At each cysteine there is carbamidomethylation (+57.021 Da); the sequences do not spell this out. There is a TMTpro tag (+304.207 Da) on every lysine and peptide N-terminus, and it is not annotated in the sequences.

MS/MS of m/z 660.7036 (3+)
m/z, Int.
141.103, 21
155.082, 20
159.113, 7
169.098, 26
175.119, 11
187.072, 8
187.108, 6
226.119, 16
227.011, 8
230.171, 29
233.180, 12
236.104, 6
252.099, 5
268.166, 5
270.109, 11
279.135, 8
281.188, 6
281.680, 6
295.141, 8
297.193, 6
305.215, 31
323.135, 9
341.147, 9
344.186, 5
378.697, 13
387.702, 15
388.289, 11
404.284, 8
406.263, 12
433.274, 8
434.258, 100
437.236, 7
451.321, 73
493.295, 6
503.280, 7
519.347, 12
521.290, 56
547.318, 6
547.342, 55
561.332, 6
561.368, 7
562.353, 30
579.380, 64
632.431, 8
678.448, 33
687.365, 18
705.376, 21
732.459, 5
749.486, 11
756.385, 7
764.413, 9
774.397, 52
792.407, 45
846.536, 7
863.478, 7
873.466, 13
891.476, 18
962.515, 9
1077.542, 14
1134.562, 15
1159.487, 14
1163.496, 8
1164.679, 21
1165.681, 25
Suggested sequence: ESPSSVADGPAVQK
Chance of being right: 99%
Mods: only the fixed ones
Theoretical neutral mass: 1979.0821 Da
Explained intensity: 70%
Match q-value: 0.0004
Precursor neutral mass: 1979.089 Da
Residues whose order the peaks leave open: P3-S4
Peak annotations:
451.321	y1 +K
579.380	y2 +Q
678.448	y3 +V
749.486	y4 +A
846.536	y5 +P
434.258	b1 +E
521.290	b2 +S
705.376	b4 +PS
792.407	b5 +S
891.476	b6 +V
962.515	b7 +A
1077.542	b8 +D
1134.562	b9 +G
561.368	y2-H2O
562.353	y2-NH3
281.680	y2-NH3^2+
732.459	y4-NH3
503.280	b2-H2O
687.365	b4-H2O
774.397	b5-H2O
873.466	b6-H2O
406.263	a1
493.295	a2
764.413	a5
863.478	a6
141.103	int. PA-CO
155.082	int. GP
159.113	int. SV-CO
169.098	int. PA
187.072	int. AD
187.108	int. SV
226.119	int. GPA
268.166	int. PAV
270.109	int. DGP
341.147	int. ADGP
305.215	whole tag

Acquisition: Sample: Rattus norvegicus. Brain proteomes of two parental rat strains and 29 HXB/BXH recombinant inbred strains were profiled by TMT-based proteomics to map genetic regulation of protein expression. Runs are fractions of pooled TMT-labelled samples, so individual strains are mixed within each run. Sample details: material: whole brain. The digest was prepared with trypsin. Spectra were acquired by HCD fragmentation; the instrument was Orbitrap Fusion.